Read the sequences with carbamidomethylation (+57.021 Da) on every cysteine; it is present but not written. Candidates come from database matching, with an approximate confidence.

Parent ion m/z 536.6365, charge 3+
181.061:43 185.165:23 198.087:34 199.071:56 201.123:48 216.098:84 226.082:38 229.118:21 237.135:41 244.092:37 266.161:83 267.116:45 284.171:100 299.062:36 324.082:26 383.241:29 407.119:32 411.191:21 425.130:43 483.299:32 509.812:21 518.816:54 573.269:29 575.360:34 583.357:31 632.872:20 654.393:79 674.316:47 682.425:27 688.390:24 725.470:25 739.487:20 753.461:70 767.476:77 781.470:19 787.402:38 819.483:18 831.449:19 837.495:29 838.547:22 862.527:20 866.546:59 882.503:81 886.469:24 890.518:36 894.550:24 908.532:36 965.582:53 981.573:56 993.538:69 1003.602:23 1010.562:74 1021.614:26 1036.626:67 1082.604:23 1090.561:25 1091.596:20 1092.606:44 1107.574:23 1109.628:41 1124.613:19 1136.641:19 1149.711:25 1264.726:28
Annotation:
284.171	y2
383.241	y3
781.470	y6
894.550	y7
965.582	y8
483.299	y8++
1036.626	y9
518.816	y9++
1149.711	y10
575.360	y10++
1264.726	y11
632.872	y11++
216.098	b2
266.161	y2-H2O
509.812	y9-H2O++
688.390	y12-NH3++
198.087	b2-H2O
199.071	b2-NH3
Candidates, best first:
  TNQDLAALRLEVHK (secure)
Modifications: none | Molecular formula: C69H118N22O22 | Error: +5.3 ppm | Matched intensity: 32% | Cleavages seen: 9 of 13 | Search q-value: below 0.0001 | Order not fixed by the main ion series: T1-N2, R9-E11, H13-K14

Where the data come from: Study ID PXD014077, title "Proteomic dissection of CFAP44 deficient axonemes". The sample was taken from Leishmania mexicana MHOM/GT/2001/U1103. Sample conditions: strain: MHOM/GT/2001/U1103 Cas9 T7; material: flagellar skeletons (axonemes) of promastigotes; genotype: parental (Cas9 T7); extract: detergent- and salt-insoluble flagellar skeleton fraction. The digestion used trypsin. MS instrument: Q Exactive | fragmentation: HCD.